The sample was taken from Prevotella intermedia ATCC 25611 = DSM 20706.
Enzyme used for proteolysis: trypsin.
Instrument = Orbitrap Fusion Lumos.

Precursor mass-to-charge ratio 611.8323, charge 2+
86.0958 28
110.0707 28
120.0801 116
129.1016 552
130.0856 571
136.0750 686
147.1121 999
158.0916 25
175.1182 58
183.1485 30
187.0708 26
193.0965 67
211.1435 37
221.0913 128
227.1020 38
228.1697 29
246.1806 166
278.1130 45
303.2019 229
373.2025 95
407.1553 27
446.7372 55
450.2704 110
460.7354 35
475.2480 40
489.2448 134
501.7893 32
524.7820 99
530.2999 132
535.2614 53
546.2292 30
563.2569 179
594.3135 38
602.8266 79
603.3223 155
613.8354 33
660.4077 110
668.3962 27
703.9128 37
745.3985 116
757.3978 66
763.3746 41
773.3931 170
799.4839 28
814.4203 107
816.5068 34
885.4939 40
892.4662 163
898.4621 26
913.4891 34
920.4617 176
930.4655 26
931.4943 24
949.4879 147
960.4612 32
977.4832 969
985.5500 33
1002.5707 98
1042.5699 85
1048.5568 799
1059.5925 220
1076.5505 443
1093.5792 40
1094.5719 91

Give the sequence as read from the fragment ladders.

Precursor: m/z 611.8323; charge: 2+; neutral mass: 1221.650 Da.

y series from the C-terminal end, starting value H2O + H+ (19.018):
y1 147.1121: +128.0943 = K
y2 246.1806: +99.0685 = V
y3 303.2019: +57.0213 = G
y4 450.2704: +147.0685 = F
y6 660.4077: +210.1373 = a gap (could be L/I + P, in either order)
y7 816.5068: +156.0991 = R
y 1002.5707: +186.0639 = a gap (could be W, or A + D, or E + G, in either order)
y 1059.5925: +57.0218 = G
Taking the last y ion from MH+ leaves 163.06 = Y

b ions in order from the N-terminus, measured from a proton (1.007):
b2 221.0913: +220.0840 = a gap (could be G + Y, in either order)
b3 278.1130: +57.0217 = G
b4 407.1553: +129.0423 = E
b5 563.2569: +156.1016 = R
b7 773.3931: +210.1362 = a gap (could be L/I + P, in either order)
b8 920.4617: +147.0686 = F
b9 977.4832: +57.0215 = G
b10 1076.5505: +99.0673 = V
MH+ minus water minus the last b ion: 128.10 = K

Partial sequence: YGGER{210.1362}FGVK.

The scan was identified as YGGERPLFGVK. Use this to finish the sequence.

210.1362: PL, 210.137 by calculation
Calculated mass 1221.651 Da; observed 1221.650 Da.

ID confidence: almost certain, 99%
Ions assigned: 86.0958 -> immonium L/I | 120.0801 -> immonium F | 129.1016 -> y1-H2O | 130.0856 -> y1-NH3 | 136.0750 -> immonium Y | 147.1121 -> y1 | 183.1485 -> int. PL-CO | 187.0708 -> int. GE | 193.0965 -> a2 | 211.1435 -> int. PL | 221.0913 -> b2 | 228.1697 -> y2-H2O | 246.1806 -> y2 | 278.1130 -> b3 | 303.2019 -> y3 | 407.1553 -> b4 | 450.2704 -> y4 | 460.7354 -> b8(2+) | 489.2448 -> b9(2+) | 501.7893 -> y9(2+) | 530.2999 -> y10(2+) | 535.2614 -> a5 | 546.2292 -> b5-NH3 | 563.2569 -> b5 | 602.8266 -> precursor-H2O(2+) | 603.3223 -> precursor-NH3(2+) | 660.4077 -> y6 | 745.3985 -> a7 | 773.3931 -> b7 | 799.4839 -> y7-NH3 | 816.5068 -> y7 | 892.4662 -> a8 | 920.4617 -> b8 | 949.4879 -> a9 | 960.4612 -> b9-NH3 | 977.4832 -> b9 | 985.5500 -> y9-NH3 | 1002.5707 -> y9 | 1042.5699 -> y10-NH3 | 1048.5568 -> a10 | 1059.5925 -> y10 | 1076.5505 -> b10